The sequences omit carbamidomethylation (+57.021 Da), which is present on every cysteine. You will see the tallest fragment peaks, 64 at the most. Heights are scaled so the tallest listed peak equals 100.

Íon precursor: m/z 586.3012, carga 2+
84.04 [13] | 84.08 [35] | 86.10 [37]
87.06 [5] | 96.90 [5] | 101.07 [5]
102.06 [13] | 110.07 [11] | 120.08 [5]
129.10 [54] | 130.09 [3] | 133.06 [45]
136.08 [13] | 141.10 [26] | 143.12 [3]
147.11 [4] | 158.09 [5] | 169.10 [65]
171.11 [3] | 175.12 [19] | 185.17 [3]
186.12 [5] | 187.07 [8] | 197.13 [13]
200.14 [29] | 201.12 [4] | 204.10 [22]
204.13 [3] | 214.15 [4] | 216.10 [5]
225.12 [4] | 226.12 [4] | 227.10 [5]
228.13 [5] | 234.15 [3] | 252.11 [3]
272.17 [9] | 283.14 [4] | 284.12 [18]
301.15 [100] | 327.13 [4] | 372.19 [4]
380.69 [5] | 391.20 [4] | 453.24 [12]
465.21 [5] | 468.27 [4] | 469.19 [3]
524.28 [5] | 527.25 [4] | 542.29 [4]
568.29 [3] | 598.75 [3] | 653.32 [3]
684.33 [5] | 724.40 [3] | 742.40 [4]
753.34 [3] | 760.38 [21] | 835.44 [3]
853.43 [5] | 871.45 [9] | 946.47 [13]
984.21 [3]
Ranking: {"EGGKVASIEPAN": "99%"}
Modified residues: none
Theoretical neutral mass: 1170.5881 Da
Intensity explained: 46%
Cleavages seen: 6 of 11
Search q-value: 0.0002
Observed mass: 1170.588 Da
Annotation:
  133.06 y1 +N
  204.10 y2 +A
  301.15 y3 +P
  187.07 b2 +EG
  372.19 b4 +GK
  542.29 b6 +VA
  871.45 b9 +SIE
  283.14 y3-H2O
  284.12 y3-NH3
  453.24 b5-H2O
  524.28 b6-H2O
  724.40 b8-H2O
  853.43 b9-H2O
  102.06 a1
  216.10 a3
  84.04 imm. E-H2O
  84.08 imm. K-NH3
  86.10 imm. L/I
  87.06 imm. N

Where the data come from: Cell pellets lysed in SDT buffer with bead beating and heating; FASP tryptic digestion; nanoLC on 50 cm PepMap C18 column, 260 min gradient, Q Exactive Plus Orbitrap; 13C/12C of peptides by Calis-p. The protease used was trypsin. Dissociation method: HCD.